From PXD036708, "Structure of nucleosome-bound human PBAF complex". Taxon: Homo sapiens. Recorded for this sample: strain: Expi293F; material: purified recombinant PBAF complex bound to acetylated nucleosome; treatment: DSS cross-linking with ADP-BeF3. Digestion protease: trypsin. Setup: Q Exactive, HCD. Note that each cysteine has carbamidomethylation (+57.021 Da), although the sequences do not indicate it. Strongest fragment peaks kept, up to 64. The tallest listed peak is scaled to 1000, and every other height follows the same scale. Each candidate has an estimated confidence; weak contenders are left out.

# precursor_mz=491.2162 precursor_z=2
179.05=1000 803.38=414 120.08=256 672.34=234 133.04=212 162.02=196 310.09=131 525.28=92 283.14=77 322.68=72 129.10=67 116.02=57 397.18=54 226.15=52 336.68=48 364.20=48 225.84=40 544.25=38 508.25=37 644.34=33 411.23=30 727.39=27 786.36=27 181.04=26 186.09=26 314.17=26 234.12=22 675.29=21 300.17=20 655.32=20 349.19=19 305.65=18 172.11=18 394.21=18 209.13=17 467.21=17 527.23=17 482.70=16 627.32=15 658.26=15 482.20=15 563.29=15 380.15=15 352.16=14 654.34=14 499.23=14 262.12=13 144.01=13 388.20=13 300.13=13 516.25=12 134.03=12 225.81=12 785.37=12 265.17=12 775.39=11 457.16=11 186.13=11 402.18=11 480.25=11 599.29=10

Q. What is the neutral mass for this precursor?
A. 980.418 Da = 2 × (m/z − 1.00728).

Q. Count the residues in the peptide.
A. Peptide length = 8 residues.

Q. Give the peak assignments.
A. y1 +C at 179.05, y2 +M at 310.09, y3 +F at 457.16, b2 +KP at 226.15, b4 +GQ at 411.23, b5 +N at 525.28, b6 +F at 672.34, b6^2+ at 336.68, b7 +M at 803.38, b2-17 at 209.13, b3-18 at 265.17, b4-17 at 394.21, b5-17 at 508.25, b6-18 at 654.34, b6-17 at 655.32, b7-18 at 785.37, b7-17 at 786.36, a7 at 775.39, precursor-17^2+ at 482.70, GQ internal at 186.09, NF-28 internal at 234.12, NF internal at 262.12, PGQ internal at 283.14, GQN internal at 300.13, PGQN internal at 397.18, PGQNF internal at 544.25, PGQNFM internal at 675.29, imm(F) at 120.08, imm(C(cam)) at 133.04

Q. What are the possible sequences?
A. KPGQNFMC - almost certain